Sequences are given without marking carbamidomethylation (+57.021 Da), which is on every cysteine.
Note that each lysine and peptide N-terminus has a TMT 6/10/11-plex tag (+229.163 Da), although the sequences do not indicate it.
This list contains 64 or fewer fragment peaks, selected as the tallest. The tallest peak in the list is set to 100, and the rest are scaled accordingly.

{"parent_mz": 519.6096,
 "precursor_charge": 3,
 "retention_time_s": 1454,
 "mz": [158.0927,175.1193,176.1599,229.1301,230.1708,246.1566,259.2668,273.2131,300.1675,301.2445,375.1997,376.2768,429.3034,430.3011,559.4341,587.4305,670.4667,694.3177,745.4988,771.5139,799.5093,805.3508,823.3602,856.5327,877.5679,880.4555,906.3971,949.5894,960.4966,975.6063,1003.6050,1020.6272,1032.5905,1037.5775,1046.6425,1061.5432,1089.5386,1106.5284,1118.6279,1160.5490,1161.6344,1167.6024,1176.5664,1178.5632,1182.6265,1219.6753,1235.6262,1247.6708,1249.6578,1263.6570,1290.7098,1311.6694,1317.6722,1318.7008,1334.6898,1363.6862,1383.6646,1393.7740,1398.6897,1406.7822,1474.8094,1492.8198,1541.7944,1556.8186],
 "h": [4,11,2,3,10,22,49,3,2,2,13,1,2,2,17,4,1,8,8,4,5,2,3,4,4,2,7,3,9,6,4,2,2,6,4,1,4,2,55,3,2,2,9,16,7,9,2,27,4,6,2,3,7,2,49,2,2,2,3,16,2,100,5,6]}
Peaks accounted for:
  175.1193 y1 +R
  246.1566 y2 +A
  375.1997 y3 +E
  694.3177 y6 +GFD
  823.3602 y7 +E
  587.4305 b1 +K
  1182.6265 b6
  1311.6694 b7 +E
  158.0927 y1-NH3
  229.1301 y2-NH3
  805.3508 y7-H2O
  906.3971 y8-CH4SO
  670.4667 b2-CH4SO
  799.5093 b3-CH4SO
  856.5327 b4-CH4SO
  1003.6050 b5-CH4SO
  1118.6279 b6-CH4SO
  1247.6708 b7-CH4SO
  1318.7008 b8-CH4SO
  559.4341 a1
  1556.8186 parent
  230.1708 tag ion
Match: KM[Oxidation]EGFDEAR (confidence 99%)
PTMs: oxidation on M2
Error: -0.0 ppm
Matched intensity: 38%
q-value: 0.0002
Protein: Ribosomal silencing factor RsfS (rsfS, P54457)
Taxon: Bacillus subtilis
Measured neutral mass: 1555.807 Da
Residues whose order the peaks leave open: G4-D6

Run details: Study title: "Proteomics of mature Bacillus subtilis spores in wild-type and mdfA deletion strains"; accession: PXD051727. The biological source of the sample is Bacillus subtilis PY79. Sample details: strain: PY79; material: mature spores; extract: high pH reversed-phase peptide fraction; fraction: 2. The enzyme used for digestion was trypsin. Data were collected on Orbitrap Fusion.